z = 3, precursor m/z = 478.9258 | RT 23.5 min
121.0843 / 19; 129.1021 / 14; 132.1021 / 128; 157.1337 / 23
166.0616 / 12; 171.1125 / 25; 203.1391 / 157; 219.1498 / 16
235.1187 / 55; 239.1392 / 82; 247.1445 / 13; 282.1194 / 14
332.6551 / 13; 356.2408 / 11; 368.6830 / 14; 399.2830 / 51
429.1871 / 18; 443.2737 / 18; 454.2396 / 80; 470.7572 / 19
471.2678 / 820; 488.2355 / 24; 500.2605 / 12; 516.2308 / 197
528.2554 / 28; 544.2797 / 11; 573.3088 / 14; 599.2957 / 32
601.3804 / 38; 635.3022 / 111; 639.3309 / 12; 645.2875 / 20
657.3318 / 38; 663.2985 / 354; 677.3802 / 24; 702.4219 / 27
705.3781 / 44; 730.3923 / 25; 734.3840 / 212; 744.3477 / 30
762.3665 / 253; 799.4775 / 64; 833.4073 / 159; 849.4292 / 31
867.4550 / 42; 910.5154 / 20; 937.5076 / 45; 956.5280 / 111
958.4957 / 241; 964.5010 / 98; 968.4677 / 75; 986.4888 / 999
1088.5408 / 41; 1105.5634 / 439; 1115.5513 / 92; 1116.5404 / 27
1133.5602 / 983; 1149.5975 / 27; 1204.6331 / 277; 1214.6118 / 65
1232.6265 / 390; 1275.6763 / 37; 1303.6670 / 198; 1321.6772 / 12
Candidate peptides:
- KARDPHSGHFVAL (secure, 99%)
Formula: C64H99N21O17
Calculated monoisotopic mass: 1433.7528 Da
Share of listed intensity explained: 78%
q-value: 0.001
From protein: Cyclin-dependent kinase 4 (CDK4, P11802)
Residues: 22-34
Neutral mass: 1433.756 Da
Stretches of unproven order: K1-R3, S7-G8
Matched peaks:
132.1021,y1
171.1125,internal-VA
203.1391,y2
219.1498,internal-FV-28
235.1187,internal-PH
247.1445,internal-FV
282.1194,internal-HSG
356.2408,b3
429.1871,internal-SGHF
443.2737,a4
454.2396,b4-17
471.2678,b4
516.2308,internal-PHSGH
663.2985,internal-PHSGHF
677.3802,a6
705.3781,b6
730.3923,y7
849.4292,b8
867.4550,y8
958.4957,a9
964.5010,y9
986.4888,b9
1105.5634,a10
1115.5513,b10-18
1116.5404,b10-17
1133.5602,b10
1204.6331,a11
1214.6118,b11-18
1232.6265,b11
1275.6763,a12
1303.6670,b12

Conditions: The sample was sourced from Homo sapiens. These are peptides measured without any protease digest. The mass spectrometer used for acquisition was Q Exactive.